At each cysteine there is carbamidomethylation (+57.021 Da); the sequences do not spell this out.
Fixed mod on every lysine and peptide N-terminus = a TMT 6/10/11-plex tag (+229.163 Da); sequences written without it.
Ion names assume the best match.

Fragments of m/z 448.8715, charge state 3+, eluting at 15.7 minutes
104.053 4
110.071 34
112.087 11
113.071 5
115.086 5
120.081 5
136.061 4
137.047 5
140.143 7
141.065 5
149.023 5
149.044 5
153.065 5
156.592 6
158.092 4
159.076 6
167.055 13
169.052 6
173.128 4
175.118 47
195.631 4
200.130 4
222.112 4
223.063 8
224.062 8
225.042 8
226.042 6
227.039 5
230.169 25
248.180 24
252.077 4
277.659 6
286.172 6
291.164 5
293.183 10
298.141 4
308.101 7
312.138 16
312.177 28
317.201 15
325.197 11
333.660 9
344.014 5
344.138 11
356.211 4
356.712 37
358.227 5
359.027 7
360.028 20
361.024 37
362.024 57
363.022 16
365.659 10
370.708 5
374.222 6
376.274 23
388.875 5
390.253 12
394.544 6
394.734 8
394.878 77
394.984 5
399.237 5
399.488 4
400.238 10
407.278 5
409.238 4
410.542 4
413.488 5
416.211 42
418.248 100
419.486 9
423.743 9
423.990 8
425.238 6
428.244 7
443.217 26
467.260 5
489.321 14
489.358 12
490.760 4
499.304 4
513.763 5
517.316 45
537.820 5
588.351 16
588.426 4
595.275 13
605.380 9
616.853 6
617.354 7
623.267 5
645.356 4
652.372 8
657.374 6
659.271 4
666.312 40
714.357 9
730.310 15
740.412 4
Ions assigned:
| m/z | ion |
|---|---|
| 104.05 | imm M |
| 110.07 | imm H |
| 112.09 | imm R-NH3 |
| 156.59 | y2²⁺ |
| 158.09 | y1-NH3 |
| 175.12 | y1 |
| 222.11 | y3²⁺ |
| 230.17 | whole tag |
| 312.18 | y2 |
| 317.20 | b1 |
| 365.66 | y6-H3PO4²⁺ |
| 390.25 | a2 |
| 400.24 | b2-H2O |
| 416.21 | precursor-H3PO4³⁺ |
| 418.25 | b2 |
| 443.22 | y3 |
| 489.32 | a3 |
| 499.30 | b3-H2O |
| 517.32 | b3 |
| 588.35 | b4 |
| 657.37 | b5-H3PO4 |
| 659.27 | y5-H3PO4 |
| 730.31 | y6-H3PO4 |
Best candidate: STVAS[Phospho]M[Oxidation]MHR
How sure: 98%
Modifications: phosphorylation on S5 and oxidation on M6
Theoretical neutral mass: 1343.5930 Da
Precursor mass error: -0.2 ppm
Bond coverage: 7 of 8
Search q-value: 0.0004
Observed mass: 1343.593 Da

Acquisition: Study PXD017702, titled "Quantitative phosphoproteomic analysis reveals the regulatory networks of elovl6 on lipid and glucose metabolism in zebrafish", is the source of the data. The biological source of the sample is Danio rerio. The study asks how loss of the fatty acid elongase elovl6 rewires lipid and glucose metabolism in zebrafish liver. Livers of wild-type and elovl6 knockout fish (three fish pooled per sample, three samples per genotype) were analysed by transcriptomics, TMT proteomics and TMT phosphoproteomics. These runs are high-pH fractions of one TMT-labelled, phosphopeptide-enriched pool holding both genotypes. The digesting enzyme was trypsin. Tandem mass spectra were obtained on Q Exactive Plus by means of HCD fragmentation.